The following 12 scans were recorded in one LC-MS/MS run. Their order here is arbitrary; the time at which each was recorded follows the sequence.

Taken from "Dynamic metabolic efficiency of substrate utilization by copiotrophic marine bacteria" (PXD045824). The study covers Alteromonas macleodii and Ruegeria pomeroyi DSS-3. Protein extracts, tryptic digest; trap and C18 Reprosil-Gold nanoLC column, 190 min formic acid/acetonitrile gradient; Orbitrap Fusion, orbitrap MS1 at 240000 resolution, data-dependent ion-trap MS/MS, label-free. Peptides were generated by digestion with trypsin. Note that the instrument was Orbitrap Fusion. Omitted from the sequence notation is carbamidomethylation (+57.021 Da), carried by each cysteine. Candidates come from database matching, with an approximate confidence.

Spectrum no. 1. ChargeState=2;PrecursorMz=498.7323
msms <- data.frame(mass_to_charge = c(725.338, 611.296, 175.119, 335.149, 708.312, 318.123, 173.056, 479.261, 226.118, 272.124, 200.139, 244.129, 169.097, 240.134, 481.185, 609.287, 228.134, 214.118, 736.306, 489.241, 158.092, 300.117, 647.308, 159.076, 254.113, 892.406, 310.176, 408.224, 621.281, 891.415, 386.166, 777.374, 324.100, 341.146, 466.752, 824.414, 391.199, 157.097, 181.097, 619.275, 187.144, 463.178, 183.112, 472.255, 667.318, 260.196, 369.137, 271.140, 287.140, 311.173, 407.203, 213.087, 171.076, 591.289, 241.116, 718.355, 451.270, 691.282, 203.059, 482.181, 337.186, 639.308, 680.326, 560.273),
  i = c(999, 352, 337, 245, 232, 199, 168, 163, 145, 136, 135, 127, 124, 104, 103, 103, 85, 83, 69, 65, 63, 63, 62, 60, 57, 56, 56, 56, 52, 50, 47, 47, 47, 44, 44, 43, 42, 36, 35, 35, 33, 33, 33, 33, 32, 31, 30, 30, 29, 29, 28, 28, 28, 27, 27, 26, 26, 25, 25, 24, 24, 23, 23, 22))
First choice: DGVNLYCR
Probability: 0.99
Annotated peaks: 157.097 internal-GV, 158.092 y1-NH3, 173.056 b2, 175.119 y1, 200.139 internal-NL-CO, 214.118 internal-VN, 228.134 internal-NL, 244.129 a3, 254.113 b3-H2O, 271.140 internal-GVN, 272.124 b3, 318.123 y2-NH3, 324.100 internal-YC, 335.149 y2, 369.137 b4-NH3, 386.166 b4, 391.199 internal-NLY, 481.185 y3-NH3, 611.296 y4, 708.312 y5-NH3, 725.338 y5, 824.414 y6
RT: 56.2 min

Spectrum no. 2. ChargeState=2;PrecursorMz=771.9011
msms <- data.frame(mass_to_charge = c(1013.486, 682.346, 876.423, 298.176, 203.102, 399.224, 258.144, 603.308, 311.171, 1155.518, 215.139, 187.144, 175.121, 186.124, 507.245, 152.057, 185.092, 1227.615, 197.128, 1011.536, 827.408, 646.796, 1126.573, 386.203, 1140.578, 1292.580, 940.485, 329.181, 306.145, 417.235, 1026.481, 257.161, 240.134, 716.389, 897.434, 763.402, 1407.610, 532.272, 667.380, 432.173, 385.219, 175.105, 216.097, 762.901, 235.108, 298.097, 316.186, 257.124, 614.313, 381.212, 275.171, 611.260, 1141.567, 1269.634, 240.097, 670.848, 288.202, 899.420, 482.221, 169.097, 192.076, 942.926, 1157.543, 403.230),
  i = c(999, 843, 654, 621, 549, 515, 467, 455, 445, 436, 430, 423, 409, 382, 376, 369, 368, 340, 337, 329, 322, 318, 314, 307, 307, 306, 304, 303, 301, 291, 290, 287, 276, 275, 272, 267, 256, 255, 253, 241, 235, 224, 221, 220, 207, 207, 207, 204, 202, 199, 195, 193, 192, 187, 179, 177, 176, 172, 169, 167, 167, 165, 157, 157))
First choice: TTLTLHCIAEQQK
Probability: 0.99
Annotated peaks: 175.105 a2, 185.092 b2-H2O, 187.144 internal-TL-CO, 197.128 internal-TL-H2O, 203.102 b2, 215.139 internal-TL, 257.124 internal-QQ, 257.161 y2-H2O, 258.144 y2-NH3, 275.171 y2, 298.097 internal-HC, 298.176 b3-H2O, 316.186 b3, 385.219 y3-H2O, 386.203 y3-NH3, 399.224 b4-H2O, 403.230 y3, 417.235 b4, 482.221 internal-HCIA, 507.245 y8²⁺, 532.272 y4, 603.308 y5, 614.313 y10²⁺, 667.380 b6, 670.848 y11²⁺, 716.389 y6, 762.901 prec-H2O²⁺, 763.402 prec-H2O²⁺ 13C, 827.408 b7, 876.423 y7, 940.485 b8, 1011.536 b9, 1013.486 y8, 1126.573 y9, 1140.578 b10, 1227.615 y10
RT: 61.8 min

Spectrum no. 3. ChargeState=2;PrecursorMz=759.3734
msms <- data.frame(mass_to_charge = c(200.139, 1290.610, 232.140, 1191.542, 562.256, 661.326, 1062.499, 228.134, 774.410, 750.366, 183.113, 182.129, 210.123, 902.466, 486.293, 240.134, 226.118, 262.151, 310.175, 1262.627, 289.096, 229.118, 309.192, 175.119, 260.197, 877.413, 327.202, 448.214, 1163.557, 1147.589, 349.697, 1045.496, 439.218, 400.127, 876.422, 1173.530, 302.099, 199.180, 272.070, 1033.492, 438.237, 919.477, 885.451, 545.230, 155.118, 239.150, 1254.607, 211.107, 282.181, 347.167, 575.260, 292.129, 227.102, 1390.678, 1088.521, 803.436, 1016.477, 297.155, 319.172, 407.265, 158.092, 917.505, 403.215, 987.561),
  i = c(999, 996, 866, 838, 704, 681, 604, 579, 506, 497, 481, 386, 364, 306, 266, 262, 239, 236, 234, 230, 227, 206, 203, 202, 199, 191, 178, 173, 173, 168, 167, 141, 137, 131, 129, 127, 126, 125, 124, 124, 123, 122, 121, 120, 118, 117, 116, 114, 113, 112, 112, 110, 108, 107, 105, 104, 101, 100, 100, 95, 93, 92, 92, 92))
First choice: QVVECQLVNTDGR
Probability: 0.99
Annotated peaks: 158.092 y1-NH3, 175.119 y1, 200.139 a2, 210.123 b2-H2O, 211.107 b2-NH3, 228.134 b2, 229.118 internal-VE, 232.140 y2, 289.096 internal-CQ, 309.192 b3-H2O, 310.175 b3-NH3, 327.202 b3, 347.167 y3, 438.237 b4-H2O, 439.218 b4-NH3, 448.214 y4, 545.230 y5-NH3, 562.256 y5, 661.326 y6, 750.366 prec-H2O²⁺, 774.410 y7, 902.466 y8, 1062.499 y9, 1173.530 y10-H2O, 1191.542 y10, 1290.610 y11
RT: 61.2 min

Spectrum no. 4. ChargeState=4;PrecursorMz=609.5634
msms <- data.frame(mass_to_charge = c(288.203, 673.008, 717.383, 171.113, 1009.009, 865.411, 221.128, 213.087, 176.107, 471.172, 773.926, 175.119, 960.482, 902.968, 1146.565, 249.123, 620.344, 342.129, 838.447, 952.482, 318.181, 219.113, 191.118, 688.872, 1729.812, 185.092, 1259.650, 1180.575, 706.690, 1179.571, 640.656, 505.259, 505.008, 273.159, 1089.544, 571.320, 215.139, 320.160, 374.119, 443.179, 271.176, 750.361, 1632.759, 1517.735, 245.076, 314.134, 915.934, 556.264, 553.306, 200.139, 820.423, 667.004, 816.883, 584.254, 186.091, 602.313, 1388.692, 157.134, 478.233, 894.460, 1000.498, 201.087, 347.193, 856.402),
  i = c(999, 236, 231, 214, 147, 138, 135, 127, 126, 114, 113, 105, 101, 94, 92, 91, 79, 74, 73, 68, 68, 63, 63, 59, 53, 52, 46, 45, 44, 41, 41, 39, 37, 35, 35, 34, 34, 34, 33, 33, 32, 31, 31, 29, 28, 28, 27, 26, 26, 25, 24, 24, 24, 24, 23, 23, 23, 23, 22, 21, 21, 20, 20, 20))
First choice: VAFTPDEEIGHGVNERLPADLR
Probability: 0.99
Annotated peaks: 171.113 b2, 175.119 y1, 185.092 internal-PD-CO, 191.118 internal-AF-CO, 213.087 internal-PD, 219.113 internal-AF, 221.128 internal-FT-CO, 245.076 internal-DE, 249.123 internal-FT, 271.176 y2-NH3, 288.203 y2, 314.134 internal-TPD, 318.181 b3, 320.160 internal-AFT, 342.129 internal-PDE, 374.119 internal-DEE, 443.179 internal-TPDE, 471.172 internal-PDEE, 553.306 y5-H2O, 571.320 y5, 584.254 internal-PDEEI, 602.313 y16³⁺, 620.344 y11²⁺, 640.656 y17³⁺, 673.008 y18³⁺, 688.872 y12²⁺, 706.690 y19³⁺, 717.383 y13²⁺, 773.926 y14²⁺, 838.447 y15²⁺, 894.460 y16-NH3²⁺, 902.968 y16²⁺, 960.482 y17²⁺, 1000.498 y18-NH3²⁺, 1009.009 y18²⁺
Another precursor seems to contribute: KGFIAKPDFTQIMAEK, charge 3, m/z 608.66; its peaks: 347.193 y3, 478.233 y4, 820.423 y7, 1179.571 y10
RT: 88.7 min

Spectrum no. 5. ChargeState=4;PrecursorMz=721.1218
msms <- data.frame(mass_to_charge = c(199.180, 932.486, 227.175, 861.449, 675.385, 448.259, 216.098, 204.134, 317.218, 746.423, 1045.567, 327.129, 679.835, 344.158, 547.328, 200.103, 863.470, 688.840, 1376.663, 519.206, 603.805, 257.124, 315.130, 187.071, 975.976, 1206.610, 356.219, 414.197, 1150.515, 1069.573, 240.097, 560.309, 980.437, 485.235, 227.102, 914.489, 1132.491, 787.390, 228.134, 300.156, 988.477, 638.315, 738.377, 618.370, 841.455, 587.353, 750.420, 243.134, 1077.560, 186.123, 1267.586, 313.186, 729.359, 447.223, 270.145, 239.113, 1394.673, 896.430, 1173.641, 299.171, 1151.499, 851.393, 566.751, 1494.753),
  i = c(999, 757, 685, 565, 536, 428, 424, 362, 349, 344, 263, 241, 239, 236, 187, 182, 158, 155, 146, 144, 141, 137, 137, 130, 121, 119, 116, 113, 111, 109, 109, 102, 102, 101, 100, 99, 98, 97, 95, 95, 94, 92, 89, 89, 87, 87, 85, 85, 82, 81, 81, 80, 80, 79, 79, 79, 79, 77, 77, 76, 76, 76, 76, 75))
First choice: ILEGFKPEYESTVSQQLADAGAVMLGK
Probability: 0.99
Annotated peaks: 186.123 y2-H2O, 187.071 internal-EG, 199.180 a2, 200.103 internal-AGA, 204.134 y2, 216.098 internal-SQ, 227.102 internal-PE, 227.175 b2, 228.134 internal-GAV, 243.134 internal-LE, 257.124 internal-QQ, 299.171 internal-AGAV, 300.156 internal-LEG, 313.186 internal-QLA, 315.130 internal-ADAG, 317.218 y3, 344.158 internal-SQQ, 356.219 b3, 447.223 internal-LEGF, 448.259 y4, 519.206 internal-PEYE, 547.328 y5, 560.309 b5, 603.805 b10²⁺, 618.370 y6, 638.315 b11-H2O²⁺, 675.385 y7, 688.840 b12-H2O²⁺, 738.377 b13-H2O²⁺, 746.423 y8, 861.449 y9, 914.489 b8, 932.486 y10, 975.976 y19-NH3²⁺, 1045.567 y11, 1077.560 b9, 1173.641 y12, 1206.610 b10, 1376.663 b12-H2O, 1394.673 b12
RT: 127.6 min

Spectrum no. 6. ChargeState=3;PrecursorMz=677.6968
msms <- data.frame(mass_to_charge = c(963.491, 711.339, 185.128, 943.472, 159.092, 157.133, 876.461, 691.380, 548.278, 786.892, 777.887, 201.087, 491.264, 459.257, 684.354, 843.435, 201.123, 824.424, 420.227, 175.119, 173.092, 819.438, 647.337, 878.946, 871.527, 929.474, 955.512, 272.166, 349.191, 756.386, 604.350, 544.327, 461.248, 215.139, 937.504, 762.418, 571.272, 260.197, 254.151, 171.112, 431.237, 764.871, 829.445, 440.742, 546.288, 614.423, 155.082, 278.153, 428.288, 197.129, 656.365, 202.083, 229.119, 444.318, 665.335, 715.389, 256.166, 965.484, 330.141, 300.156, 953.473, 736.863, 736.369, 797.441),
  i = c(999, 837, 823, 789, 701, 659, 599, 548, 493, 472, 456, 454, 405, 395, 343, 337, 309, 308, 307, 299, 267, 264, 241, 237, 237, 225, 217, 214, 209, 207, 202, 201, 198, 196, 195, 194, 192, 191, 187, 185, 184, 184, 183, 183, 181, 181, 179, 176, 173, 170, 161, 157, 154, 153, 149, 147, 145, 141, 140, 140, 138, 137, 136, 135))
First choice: LAAEEGILTGISGGASLAAAMK
Probability: 0.99
Annotated peaks: 157.133 a2, 185.128 b2, 202.083 internal-SGG, 256.166 b3, 278.153 y2, 300.156 internal-EGI, 349.191 y3, 420.227 y4, 491.264 y5, 571.272 b6, 604.350 y6, 656.365 a7, 684.354 b7, 691.380 y7, 762.418 y8, 797.441 b8, 819.438 y9, 876.461 y10, 937.504 b10-H2O, 955.512 b10, 963.491 y11
RT: 127.8 min

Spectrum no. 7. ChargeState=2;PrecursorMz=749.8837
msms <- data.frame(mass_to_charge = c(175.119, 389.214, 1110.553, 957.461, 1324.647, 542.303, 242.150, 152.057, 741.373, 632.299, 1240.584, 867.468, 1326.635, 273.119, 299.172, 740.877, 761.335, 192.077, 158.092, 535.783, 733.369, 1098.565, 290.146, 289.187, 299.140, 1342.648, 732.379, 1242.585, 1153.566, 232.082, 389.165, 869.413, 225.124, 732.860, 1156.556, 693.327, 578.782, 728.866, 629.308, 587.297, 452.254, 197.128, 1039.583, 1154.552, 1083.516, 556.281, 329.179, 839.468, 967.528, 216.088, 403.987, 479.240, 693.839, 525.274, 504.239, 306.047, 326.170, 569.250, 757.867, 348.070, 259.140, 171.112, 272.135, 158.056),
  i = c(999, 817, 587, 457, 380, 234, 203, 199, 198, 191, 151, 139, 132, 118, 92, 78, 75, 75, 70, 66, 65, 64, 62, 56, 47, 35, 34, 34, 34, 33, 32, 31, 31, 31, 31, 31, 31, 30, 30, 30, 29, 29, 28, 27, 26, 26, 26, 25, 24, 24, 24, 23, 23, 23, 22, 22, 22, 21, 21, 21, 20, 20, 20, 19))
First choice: LQSGRPVEGADVDR
Probability: 0.99
Annotated peaks: 158.092 y1-NH3, 175.119 y1, 197.128 internal-PV, 225.124 b2-NH3, 242.150 b2, 272.135 y2-H2O, 273.119 y2-NH3, 290.146 y2, 326.170 internal-PVE, 329.179 b3, 389.214 y3, 479.240 y9²⁺, 504.239 y4, 525.274 b5-NH3, 542.303 b5, 629.308 y12²⁺, 632.299 y6, 740.877 prec-H2O²⁺, 741.373 prec-NH3²⁺, 761.335 y7, 839.468 a8, 867.468 b8, 957.461 y9, 1110.553 b11, 1153.566 y11-NH3, 1240.584 y12-NH3, 1324.647 b13
RT: 39.4 min

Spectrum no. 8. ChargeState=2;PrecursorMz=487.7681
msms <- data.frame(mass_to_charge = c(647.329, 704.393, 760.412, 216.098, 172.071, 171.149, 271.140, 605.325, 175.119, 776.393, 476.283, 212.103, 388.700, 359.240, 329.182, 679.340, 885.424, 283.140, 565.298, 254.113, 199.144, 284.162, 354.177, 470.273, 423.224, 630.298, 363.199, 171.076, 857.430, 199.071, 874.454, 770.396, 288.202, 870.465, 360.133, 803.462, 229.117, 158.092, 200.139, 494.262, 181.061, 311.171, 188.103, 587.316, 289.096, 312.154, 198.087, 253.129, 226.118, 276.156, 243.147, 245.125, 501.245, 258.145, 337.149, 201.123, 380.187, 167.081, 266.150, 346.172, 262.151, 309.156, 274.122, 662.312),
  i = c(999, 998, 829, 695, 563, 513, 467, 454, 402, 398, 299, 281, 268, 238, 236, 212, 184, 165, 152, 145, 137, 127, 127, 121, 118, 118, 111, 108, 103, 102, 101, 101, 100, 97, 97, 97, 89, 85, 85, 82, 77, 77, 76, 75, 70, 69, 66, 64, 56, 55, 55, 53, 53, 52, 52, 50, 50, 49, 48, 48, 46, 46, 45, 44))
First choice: NGVVELTSR
Probability: 0.99
Annotated peaks: 158.092 y1-NH3, 172.071 b2, 175.119 y1, 243.147 a3, 245.125 y2-NH3, 253.129 b3-H2O, 254.113 b3-NH3, 262.151 y2, 271.140 b3, 346.172 y3-NH3, 363.199 y3, 476.283 y4, 587.316 y5-H2O, 605.325 y5, 704.393 y6, 803.462 y7
Another precursor seems to contribute: VVPNAAFEK, charge 2, m/z 487.77; its peaks: 199.144 b2, 276.156 y2, 423.224 y3, 494.262 y4, 565.298 y5, 679.340 y6, 776.393 y7
RT: 51.2 min

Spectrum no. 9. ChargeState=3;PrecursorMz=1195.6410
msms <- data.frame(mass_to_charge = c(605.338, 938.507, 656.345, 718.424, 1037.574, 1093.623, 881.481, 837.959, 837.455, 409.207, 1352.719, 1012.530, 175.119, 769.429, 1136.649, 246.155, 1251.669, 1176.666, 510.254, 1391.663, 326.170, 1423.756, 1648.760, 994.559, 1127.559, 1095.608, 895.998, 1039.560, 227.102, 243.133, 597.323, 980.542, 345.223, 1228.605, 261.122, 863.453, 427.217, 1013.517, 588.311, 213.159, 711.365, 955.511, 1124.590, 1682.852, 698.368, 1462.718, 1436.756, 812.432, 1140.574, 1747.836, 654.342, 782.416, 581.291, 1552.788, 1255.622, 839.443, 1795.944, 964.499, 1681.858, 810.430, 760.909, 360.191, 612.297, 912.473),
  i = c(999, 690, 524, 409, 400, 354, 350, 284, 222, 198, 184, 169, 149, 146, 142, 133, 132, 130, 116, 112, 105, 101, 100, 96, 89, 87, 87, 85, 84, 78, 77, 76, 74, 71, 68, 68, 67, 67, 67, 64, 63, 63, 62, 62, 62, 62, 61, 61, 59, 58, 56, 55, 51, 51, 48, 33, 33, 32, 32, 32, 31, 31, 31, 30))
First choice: IVGLGPGSEALVTPEVTAVLEEATDVVGYIPYVAR
Probability: 0.99
Annotated peaks: 175.119 y1, 213.159 b2, 227.102 internal-PE, 243.133 internal-LE, 246.155 y2, 261.122 internal-PY, 326.170 internal-PEV, 345.223 y3, 360.191 internal-PYV, 427.217 internal-VTPE, 588.311 y5-NH3, 597.323 internal-PEVTAV, 605.338 y5, 718.424 y6, 810.430 b9, 863.453 b10-H2O, 938.507 y8, 994.559 b11, 1037.574 y9, 1093.623 b12, 1136.649 y10, 1176.666 b13-H2O, 1251.669 y11, 1352.719 y12, 1423.756 y13, 1552.788 y14
Another precursor seems to contribute: GGQQEVLQAAIDKGDITIVGEAYTDGWLPANAQR, charge 3, m/z 1195.60; its peaks: 656.345 y6, 769.429 y7, 955.511 y8, 1012.530 y9, 1127.559 y10, 1228.605 y11, 1391.663 y12, 1648.760 y15, 1747.836 y16
RT: 154.4 min

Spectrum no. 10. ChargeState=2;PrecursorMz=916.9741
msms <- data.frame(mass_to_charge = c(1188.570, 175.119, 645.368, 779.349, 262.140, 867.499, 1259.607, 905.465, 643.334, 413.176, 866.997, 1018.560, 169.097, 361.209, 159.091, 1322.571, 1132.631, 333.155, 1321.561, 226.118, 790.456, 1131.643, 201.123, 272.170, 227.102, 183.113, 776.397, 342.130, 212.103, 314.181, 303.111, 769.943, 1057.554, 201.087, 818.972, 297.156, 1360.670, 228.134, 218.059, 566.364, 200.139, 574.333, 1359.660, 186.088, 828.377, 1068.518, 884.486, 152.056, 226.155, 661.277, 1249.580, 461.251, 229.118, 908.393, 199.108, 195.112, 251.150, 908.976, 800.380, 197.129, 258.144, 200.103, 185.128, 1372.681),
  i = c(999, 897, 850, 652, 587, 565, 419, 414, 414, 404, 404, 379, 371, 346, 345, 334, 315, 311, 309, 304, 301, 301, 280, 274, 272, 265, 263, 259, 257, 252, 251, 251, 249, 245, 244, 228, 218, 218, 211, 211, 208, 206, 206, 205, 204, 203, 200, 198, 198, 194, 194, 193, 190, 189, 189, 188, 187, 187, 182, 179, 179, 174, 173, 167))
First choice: KGQFLAPWEMGNIVDK
Probability: 0.99
Annotated peaks: 159.091 imm(W), 169.097 b2-NH3, 262.140 y2, 297.156 b3-NH3, 303.111 internal-MGN, 314.181 b3, 333.155 internal-GQF, 361.209 y3, 461.251 b4, 574.333 b5, 645.368 b6, 776.397 y7, 1057.554 b9, 1188.570 b10, 1259.607 y11, 1359.660 b12, 1360.670 b12 13C, 1372.681 y12
RT: 106.7 min

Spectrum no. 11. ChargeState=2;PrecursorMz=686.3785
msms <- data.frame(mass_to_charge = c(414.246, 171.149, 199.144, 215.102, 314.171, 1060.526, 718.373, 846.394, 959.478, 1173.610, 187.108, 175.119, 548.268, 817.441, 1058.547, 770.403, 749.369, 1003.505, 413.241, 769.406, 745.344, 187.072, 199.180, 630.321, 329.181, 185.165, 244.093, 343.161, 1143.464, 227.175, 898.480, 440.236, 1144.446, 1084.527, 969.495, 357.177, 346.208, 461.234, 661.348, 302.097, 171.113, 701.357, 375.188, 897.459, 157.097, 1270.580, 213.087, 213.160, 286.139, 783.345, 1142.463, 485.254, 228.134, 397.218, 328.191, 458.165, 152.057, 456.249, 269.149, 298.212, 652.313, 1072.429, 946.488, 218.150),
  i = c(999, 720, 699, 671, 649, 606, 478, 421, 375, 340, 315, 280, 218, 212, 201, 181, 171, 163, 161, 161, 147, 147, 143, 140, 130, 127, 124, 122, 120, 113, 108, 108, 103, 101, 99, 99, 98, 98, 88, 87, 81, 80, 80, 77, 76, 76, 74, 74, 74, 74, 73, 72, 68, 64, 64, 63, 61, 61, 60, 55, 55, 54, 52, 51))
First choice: VVIGGEVGLSDQAK
Probability: 0.99
Annotated peaks: 171.149 a2, 199.144 b2, 218.150 y2, 228.134 internal-IGG, 244.093 internal-GGE, 286.139 internal-GEV, 329.181 y3-NH3, 343.161 internal-GGEV, 346.208 y3, 357.177 internal-IGGE, 461.234 y4, 548.268 y5, 661.348 y6, 718.373 y7, 817.441 y8, 946.488 y9, 1003.505 y10, 1060.526 y11, 1173.610 y12
RT: 72.5 min

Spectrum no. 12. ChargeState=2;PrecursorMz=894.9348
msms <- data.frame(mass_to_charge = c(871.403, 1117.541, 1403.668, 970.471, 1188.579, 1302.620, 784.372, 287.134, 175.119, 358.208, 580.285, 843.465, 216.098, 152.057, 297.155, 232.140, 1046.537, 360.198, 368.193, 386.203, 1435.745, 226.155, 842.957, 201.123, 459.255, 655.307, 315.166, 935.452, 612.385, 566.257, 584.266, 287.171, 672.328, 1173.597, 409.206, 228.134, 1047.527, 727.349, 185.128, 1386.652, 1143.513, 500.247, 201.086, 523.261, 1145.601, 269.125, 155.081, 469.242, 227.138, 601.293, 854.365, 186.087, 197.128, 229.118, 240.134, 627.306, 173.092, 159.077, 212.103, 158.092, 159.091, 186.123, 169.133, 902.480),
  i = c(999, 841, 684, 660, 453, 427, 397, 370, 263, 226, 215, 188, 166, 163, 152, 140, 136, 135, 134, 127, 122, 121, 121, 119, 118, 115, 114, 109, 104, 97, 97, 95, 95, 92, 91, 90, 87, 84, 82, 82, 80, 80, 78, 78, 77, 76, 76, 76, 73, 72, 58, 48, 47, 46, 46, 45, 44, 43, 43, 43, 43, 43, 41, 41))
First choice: ATGGVTNAFVSGFGYQGR
Probability: 0.99
Annotated peaks: 155.081 b2-H2O, 158.092 y1-NH3, 159.077 internal-TG, 173.092 b2, 175.119 y1, 186.087 internal-NA, 201.123 internal-VT, 212.103 b3-H2O, 216.098 internal-TN, 232.140 y2, 269.125 b4-H2O, 287.134 b4, 297.155 internal-VTN-H2O, 315.166 internal-VTN, 358.208 a5, 360.198 y3, 368.193 b5-H2O, 386.203 b5, 469.242 b6-H2O, 523.261 y4, 580.285 y5, 584.266 b7-NH3, 601.293 b7, 655.307 b8-NH3, 672.328 b8, 727.349 y6, 784.372 y7, 871.403 y8, 970.471 y9, 1117.541 y10, 1188.579 y11, 1302.620 y12, 1386.652 y13-NH3, 1403.668 y13
RT: 95.4 min